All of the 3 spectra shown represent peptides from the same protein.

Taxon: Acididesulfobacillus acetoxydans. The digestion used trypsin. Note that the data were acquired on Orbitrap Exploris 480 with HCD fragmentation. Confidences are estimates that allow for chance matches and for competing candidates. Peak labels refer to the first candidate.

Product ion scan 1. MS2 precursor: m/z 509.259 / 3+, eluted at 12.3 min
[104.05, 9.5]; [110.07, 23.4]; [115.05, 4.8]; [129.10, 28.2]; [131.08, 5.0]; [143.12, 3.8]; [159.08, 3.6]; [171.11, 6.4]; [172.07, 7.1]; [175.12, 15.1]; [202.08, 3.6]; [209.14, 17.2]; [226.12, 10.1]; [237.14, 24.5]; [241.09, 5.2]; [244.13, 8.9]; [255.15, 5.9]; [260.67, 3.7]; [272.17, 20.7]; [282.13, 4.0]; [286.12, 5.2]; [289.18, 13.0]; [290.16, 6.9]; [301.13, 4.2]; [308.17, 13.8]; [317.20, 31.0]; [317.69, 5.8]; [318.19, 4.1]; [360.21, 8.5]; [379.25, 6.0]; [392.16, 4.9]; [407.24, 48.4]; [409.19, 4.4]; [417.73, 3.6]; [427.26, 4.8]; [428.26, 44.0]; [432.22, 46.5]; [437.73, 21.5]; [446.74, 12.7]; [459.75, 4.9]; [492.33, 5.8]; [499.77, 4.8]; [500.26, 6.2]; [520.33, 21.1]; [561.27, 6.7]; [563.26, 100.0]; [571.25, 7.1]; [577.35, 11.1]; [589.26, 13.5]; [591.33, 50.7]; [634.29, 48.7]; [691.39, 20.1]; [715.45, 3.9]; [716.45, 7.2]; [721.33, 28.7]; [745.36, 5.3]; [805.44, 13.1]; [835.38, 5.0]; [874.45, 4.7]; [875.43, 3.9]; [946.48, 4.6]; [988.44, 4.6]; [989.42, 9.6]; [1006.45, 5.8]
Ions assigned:
| m/z | ion |
|---|---|
| 175.12 | y_1 |
| 317.20 | y_3 |
| 432.22 | y_4 |
| 563.26 | y_5 |
| 282.13 | y_5^2 |
| 721.33 | y_7 |
| 835.38 | y_8 |
| 1006.45 | y_11 |
| 237.14 | b_2 |
| 308.17 | b_3 |
| 407.24 | b_4 |
| 520.33 | b_5 |
| 260.67 | b_5^2 |
| 577.35 | b_6 |
| 289.18 | b_6^2 |
| 317.69 | b_7^2 |
| 691.39 | b_8 |
| 805.44 | b_9 |
| 446.74 | b_10^2 |
| 409.19 | y_8-H2O^2 |
| 988.44 | y_11-H2O |
| 989.42 | y_11-NH3 |
| 290.16 | b_3-H2O |
| 874.45 | b_10-H2O |
| 875.43 | b_10-NH3 |
| 437.73 | b_10-H2O^2 |
| 946.48 | b_11-NH3 |
| 209.14 | a_2 |
| 379.25 | a_4 |
| 492.33 | a_5 |
| 115.05 | GG internal |
| 131.08 | SA-CO internal |
| 143.12 | VA-CO internal |
| 159.08 | SA internal |
| 171.11 | VA internal |
| 172.07 | GN internal |
| 202.08 | NS internal |
| 286.12 | GGGN internal |
| 104.05 | imm. M |
| 110.07 | imm. H |
Candidates, best first:
1. HVAVIGGGNSAMDAAR [confident, 99%]

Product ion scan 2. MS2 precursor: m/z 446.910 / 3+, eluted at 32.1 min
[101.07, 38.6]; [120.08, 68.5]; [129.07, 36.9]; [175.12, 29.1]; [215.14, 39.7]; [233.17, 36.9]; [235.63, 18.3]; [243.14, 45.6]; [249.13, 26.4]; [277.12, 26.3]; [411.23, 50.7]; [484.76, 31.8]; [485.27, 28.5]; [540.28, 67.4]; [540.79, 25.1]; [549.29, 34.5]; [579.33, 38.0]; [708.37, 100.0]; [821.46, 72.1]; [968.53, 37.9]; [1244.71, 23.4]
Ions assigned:
| m/z | ion |
|---|---|
| 175.12 | y_1 |
| 579.33 | y_4 |
| 708.37 | y_5 |
| 821.46 | y_6 |
| 411.23 | y_6^2 |
| 968.53 | y_7 |
| 484.76 | y_7^2 |
| 549.29 | y_8^2 |
| 129.07 | b_2 |
| 540.28 | y_8-H2O^2 |
| 101.07 | a_2 |
| 215.14 | IE-CO internal |
| 243.14 | IE internal |
| 249.13 | EF-CO internal |
| 277.12 | EF internal |
| 120.08 | imm. F |
Candidates, best first:
1. GAIEFLEEFKR [confident, 99%]

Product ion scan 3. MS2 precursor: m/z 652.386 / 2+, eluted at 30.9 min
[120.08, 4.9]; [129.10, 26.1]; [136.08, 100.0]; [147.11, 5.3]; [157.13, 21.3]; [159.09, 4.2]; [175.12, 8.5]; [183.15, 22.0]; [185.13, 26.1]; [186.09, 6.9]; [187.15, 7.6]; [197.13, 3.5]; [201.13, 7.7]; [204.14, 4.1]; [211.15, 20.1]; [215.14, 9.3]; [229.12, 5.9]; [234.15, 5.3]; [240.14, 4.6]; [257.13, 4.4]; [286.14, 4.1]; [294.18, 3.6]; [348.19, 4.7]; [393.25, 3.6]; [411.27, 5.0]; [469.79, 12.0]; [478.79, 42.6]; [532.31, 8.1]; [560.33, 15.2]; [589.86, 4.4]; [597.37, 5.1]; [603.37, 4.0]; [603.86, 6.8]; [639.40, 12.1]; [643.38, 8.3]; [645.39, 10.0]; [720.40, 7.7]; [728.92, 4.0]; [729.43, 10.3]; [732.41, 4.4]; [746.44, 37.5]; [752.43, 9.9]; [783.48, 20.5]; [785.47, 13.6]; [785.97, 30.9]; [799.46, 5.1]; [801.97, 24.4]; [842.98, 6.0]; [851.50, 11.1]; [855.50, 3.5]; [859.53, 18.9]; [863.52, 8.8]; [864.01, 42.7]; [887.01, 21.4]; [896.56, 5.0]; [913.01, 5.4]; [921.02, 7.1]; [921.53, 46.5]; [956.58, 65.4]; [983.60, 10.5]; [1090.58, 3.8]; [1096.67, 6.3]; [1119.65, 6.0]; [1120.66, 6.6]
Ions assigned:
| m/z | ion |
|---|---|
| 147.11 | y_1 |
| 234.15 | y_2 |
| 532.31 | y_5 |
| 645.39 | y_6 |
| 746.44 | y_7 |
| 859.53 | y_8 |
| 956.58 | y_9 |
| 478.79 | y_9^2 |
| 1119.65 | y_10 |
| 560.33 | y_10^2 |
| 185.13 | b_2 |
| 348.19 | b_3 |
| 129.10 | y_1-H2O |
| 729.43 | y_7-NH3 |
| 469.79 | y_9-H2O^2 |
| 157.13 | a_2 |
| 643.38 | prec-H2O^2 |
| 183.15 | PL-CO internal |
| 187.15 | LT-CO internal |
| 197.13 | LT-H2O internal |
| 211.15 | PL internal |
| 215.14 | LT internal |
| 136.08 | imm. Y |
| 1120.66 | y_10+i |
Candidates, best first:
1. ALYPLTINLASK [confident, 99%]

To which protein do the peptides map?
Selenate reductase, YgfK subunit (DEACI_0297, A0A8S0Y4I8).

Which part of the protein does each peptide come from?
ALYPLTINLASK (329-340), GAIEFLEEFKR (668-678), HVAVIGGGNSAMDAAR (688-703).

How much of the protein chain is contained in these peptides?
39 of 1058 residues; coverage 4%.